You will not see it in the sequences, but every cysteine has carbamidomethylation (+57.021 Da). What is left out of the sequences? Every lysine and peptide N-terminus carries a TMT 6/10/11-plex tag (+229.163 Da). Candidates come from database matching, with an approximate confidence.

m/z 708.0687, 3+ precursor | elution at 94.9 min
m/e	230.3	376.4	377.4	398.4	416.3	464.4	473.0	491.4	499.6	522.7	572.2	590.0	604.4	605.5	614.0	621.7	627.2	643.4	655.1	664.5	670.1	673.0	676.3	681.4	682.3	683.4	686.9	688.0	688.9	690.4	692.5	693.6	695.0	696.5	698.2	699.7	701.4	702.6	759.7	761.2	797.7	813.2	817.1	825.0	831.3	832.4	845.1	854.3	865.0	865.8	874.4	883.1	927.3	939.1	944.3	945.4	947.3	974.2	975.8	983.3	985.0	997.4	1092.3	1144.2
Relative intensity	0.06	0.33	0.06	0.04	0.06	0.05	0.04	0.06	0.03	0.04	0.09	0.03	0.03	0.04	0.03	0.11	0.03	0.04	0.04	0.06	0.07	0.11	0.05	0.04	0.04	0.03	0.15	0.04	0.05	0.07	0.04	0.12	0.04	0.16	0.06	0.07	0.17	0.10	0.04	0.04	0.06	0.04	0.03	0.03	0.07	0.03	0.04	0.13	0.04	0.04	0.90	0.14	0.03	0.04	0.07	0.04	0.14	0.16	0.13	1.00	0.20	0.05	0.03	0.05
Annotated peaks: y1 (376.4), y1 M+1 (377.4), y2 (491.4), y3 (604.4), b4 (643.4), y4 (701.4), y4 M+1 (702.6), b6 (831.3), b6 M+1 (832.4), y13^2+ (854.3), b14^2+ (874.4)
Likeliest peptide: GELNTSIFSSRPIDK
Probability correct: 99%
Mods: only the fixed ones
Elemental formula: C88[13C]8H158N22[15N]2O29
Mass error: +0.3 ppm
Explained intensity: 31%
Bond coverage: 7 of 14
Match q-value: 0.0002
From protein: Prenylcysteine oxidase 1 (PCYOX1, Q9UHG3)
Organism: Homo sapiens
Observed mass: 2121.184 Da

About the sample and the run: The sample was obtained from Homo sapiens. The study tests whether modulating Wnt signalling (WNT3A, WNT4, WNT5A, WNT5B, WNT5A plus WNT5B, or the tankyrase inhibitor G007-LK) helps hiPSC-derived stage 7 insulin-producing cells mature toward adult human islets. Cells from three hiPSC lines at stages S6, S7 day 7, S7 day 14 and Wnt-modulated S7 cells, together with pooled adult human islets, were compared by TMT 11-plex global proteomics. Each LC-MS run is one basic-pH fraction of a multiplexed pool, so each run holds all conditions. Protein cleavage by trypsin. How were the spectra acquired? On Orbitrap Fusion, using CID. Expect fragment mass errors of up to 0.5 m/z.